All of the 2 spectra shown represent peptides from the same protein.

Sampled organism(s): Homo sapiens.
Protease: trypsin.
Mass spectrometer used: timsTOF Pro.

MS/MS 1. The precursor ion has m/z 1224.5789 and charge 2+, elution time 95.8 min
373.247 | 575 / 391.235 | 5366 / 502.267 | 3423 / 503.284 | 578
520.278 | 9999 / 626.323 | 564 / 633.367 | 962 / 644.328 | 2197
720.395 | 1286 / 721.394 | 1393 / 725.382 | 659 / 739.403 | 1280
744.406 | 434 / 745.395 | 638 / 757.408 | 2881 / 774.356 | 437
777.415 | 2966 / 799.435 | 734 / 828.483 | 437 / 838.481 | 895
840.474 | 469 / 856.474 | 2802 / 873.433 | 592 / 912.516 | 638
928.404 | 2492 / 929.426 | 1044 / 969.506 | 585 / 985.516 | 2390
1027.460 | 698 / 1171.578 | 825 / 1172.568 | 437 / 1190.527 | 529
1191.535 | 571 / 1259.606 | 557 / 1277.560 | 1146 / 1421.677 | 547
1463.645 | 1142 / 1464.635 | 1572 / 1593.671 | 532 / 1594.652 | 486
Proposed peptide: ISSLDQLVEGESYVC(+47.98)GSIEPFK
ID confidence: fairly confident
Peak labels: 391.235: y3+, 502.267: y4-H2O+, 520.278: y4+, 626.323: b6-H2O+, 633.367: y5+, 644.328: b6+, 720.395: y6+, 739.403: b7-H2O+, 757.408: b7+, 777.415: y7+, 828.483: a8+, 838.481: b8-H2O+, 856.474: b8+, 928.404: y8+, 985.516: b9+, 1027.460: y9+, 1171.578: b11+, 1190.527: y10+, 1191.535: y10+ M+1, 1277.560: y11+, 1421.677: b13+, 1463.645: y13+, 1464.635: y13+ M+1

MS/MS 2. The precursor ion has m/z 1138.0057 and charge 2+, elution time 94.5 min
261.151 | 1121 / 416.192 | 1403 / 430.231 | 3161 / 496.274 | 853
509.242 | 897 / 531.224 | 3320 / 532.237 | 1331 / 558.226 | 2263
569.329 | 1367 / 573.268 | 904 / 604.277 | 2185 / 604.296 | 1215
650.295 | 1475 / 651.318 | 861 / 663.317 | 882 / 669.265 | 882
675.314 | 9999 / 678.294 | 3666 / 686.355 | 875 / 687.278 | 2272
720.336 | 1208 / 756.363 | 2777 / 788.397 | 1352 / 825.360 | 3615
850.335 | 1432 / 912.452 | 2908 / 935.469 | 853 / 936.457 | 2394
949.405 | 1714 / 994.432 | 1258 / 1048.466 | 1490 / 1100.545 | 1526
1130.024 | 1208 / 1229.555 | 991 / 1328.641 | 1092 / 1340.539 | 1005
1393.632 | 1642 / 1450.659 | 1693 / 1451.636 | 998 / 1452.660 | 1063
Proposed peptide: C(+71.04)LQDFFGDDDIFIAC(+71.04)GPEK
ID confidence: confident
Peak labels: 416.192: b3+, 430.231: y4+, 531.224: b4+, 604.277: y5+, 650.295: a5+, 675.314: y6+, 678.294: b5+, 788.397: y7+, 825.360: b6+, 935.469: y8+, 994.432: y17++, 1340.539: b11+, 1393.632: y12+, 1450.659: y13+

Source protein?
Serine/threonine-protein kinase DCLK1 (DCLK1, O15075).

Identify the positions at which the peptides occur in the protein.
ISSLDQLVEGESYVCGSIEPFK (117-138), CLQDFFGDDDIFIACGPEK (244-262).

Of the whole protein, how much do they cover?
41 of 740 residues covered (6%).